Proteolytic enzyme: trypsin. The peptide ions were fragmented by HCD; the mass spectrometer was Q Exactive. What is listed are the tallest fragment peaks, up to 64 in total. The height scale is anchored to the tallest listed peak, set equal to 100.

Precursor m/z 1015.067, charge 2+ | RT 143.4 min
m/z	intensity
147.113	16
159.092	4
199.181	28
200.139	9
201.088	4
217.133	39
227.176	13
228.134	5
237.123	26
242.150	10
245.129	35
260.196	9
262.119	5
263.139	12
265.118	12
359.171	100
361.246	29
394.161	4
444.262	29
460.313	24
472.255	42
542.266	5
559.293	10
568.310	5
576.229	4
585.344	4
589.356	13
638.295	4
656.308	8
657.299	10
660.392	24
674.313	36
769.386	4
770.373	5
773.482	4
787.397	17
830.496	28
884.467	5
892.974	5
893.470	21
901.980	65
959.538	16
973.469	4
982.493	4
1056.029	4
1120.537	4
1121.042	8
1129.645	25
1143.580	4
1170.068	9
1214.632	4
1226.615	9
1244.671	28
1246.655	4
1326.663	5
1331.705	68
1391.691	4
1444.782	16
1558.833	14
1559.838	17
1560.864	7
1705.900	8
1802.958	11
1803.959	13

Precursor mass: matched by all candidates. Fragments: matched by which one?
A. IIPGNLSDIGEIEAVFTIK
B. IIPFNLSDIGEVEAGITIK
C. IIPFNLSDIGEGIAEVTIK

C = IIPFNLSDIGEGIAEVTIK.

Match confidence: 0.99
Ions assigned:
y1 147.113
a2 199.181
int. NL-CO 200.139
int. AE 201.088
int. PF-CO 217.133
b2 227.176
int. NL 228.134
int. GIA 242.150
int. PF 245.129
y2 260.196
int. FN 262.119
int. PFN 359.171
y3 361.246
y4 460.313
int. IPFN 472.255
b5-NH3 568.310
b5 585.344
y5 589.356
y6 660.392
int. PFNLSD 674.313
y7 773.482
y8 830.496
y17-H2O^2 892.974
y17-NH3^2 893.470
y17^2 901.980
y9 959.538
y11 1129.645
y12 1244.671
y13 1331.705
y14 1444.782
y15 1558.833
y15+i 1559.838
y16 1705.900
y17 1802.958
y17+i 1803.959